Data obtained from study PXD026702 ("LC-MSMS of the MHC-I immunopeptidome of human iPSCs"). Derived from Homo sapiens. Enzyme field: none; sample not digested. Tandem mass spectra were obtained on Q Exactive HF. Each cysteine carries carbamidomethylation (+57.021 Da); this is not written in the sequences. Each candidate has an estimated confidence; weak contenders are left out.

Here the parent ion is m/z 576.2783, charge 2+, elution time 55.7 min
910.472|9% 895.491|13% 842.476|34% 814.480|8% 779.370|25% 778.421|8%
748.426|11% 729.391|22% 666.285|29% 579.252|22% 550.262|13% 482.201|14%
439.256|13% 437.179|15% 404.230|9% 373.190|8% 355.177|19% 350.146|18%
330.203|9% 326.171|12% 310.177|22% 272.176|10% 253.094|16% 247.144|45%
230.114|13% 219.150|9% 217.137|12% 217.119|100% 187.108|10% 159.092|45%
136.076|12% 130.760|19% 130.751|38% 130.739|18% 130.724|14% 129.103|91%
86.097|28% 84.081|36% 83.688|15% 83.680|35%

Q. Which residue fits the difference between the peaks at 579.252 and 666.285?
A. Difference 87.033, in line with serine (S) (residue mass 87.032).

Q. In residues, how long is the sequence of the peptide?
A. It has 10 residues.

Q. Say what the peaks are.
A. 86.097 -> immonium L/I; 159.092 -> immonium W; 187.108 -> b2; 230.114 -> y2; 350.146 -> internal PHD; 355.177 -> b3-H2O; 373.190 -> b3; 437.179 -> internal SPHD; 482.201 -> y4; 579.252 -> y5; 666.285 -> y6; 779.370 -> y7

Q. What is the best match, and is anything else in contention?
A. VSWLSPHDPN
Probability: 99%
Close rivals: -

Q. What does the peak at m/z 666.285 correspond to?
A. Ion: y6. m/z: 666.285. Corresponds to the last 6 residues (SPHDPN), charge 1+.

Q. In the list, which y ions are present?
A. y2, y4, y5, y6 and y7.